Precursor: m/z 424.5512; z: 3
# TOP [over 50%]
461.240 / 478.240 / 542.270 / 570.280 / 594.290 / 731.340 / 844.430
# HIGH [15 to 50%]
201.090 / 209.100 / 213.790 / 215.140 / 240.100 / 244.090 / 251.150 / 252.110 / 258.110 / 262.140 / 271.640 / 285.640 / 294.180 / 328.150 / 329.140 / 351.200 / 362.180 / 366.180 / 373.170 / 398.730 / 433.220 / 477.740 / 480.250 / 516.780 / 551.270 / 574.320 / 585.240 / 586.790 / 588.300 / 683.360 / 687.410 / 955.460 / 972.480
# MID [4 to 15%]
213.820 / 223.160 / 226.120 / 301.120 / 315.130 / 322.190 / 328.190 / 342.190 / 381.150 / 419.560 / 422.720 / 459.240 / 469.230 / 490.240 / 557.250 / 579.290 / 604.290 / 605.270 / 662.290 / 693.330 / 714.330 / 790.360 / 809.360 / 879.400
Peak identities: 294.180 -> y2; 351.200 -> y3; 366.180 -> y6^2+; 381.150 -> internal-HNE; 422.720 -> y7^2+; 477.740 -> y8-H2O^2+; 478.240 -> y8-NH3^2+; 480.250 -> y4; 542.270 -> y9-H2O^2+; 551.270 -> y9^2+; 586.790 -> y10^2+; 594.290 -> y5; 714.330 -> y6-NH3; 731.340 -> y6; 844.430 -> y7; 955.460 -> y8-NH3; 972.480 -> y8
Sequence: VAEQLHNEGFK
How sure: 99%
Also possible: none found
Modified residues: none
Error: +0.9 ppm
Matched intensity: 39%
Bond coverage: 9 of 10
Source protein: Carbamoyl-phosphate synthase [ammonia], mitochondrial (Cps1, P07756)
Residues: 1377-1387
Protein's organism: Rattus norvegicus
Measured neutral mass: 1270.632 Da
Cleavage: one end was not made by the enzyme
Order not fixed by the main ion series: F10-K11

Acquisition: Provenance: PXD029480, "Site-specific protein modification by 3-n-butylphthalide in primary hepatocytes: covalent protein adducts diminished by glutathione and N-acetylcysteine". Species: Rattus norvegicus. Digestion of the proteins employed trypsin. What were the spectra measured on? Q Exactive HF-X.